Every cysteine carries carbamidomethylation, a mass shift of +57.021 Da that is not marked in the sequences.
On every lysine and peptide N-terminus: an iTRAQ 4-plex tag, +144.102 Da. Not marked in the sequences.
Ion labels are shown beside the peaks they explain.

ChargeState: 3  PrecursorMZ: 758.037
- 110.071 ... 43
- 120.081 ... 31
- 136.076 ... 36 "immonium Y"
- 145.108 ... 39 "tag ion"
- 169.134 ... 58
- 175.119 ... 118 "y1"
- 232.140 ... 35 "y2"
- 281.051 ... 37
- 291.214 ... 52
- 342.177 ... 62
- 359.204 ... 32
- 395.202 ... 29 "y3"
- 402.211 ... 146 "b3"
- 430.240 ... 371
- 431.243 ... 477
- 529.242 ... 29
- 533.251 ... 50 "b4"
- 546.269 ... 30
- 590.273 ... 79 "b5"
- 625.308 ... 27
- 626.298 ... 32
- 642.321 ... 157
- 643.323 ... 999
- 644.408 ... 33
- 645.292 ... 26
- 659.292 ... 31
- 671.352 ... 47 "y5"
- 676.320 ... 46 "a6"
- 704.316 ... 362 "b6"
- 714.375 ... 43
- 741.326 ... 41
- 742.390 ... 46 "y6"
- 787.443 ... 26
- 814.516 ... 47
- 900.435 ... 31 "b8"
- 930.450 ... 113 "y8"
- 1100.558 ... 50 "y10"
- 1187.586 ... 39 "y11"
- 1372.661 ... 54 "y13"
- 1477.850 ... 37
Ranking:
- AADMGNPVGQSGLGMAYLYGR (prob. 0.99)
PTMs: only the fixed ones; Formula: C95[13C]3H154N27[15N]O30S2; Theoretical neutral mass: 2271.0898 Da; Backbone bonds with an ion: 13 of 20; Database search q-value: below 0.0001; Protein match: Protein sel-1 homolog 1 (Sel1l, Q9Z2G6); Residues: 437-457; Species: Mus musculus; Measured neutral mass: 2271.089 Da; Residues the ladder does not order: A1-D3, P7-V8, G9-Q10, G12-L13, G14-M15, Y17-L18

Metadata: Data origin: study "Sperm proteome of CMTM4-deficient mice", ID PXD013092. Organism: Mus musculus. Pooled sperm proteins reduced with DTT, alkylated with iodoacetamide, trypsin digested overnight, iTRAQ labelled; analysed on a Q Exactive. Sample details: material: sperm; itraq mix: Cmtm4 knockout and wild type. The proteins underwent trypsin digestion. The peptides were measured on Q Exactive.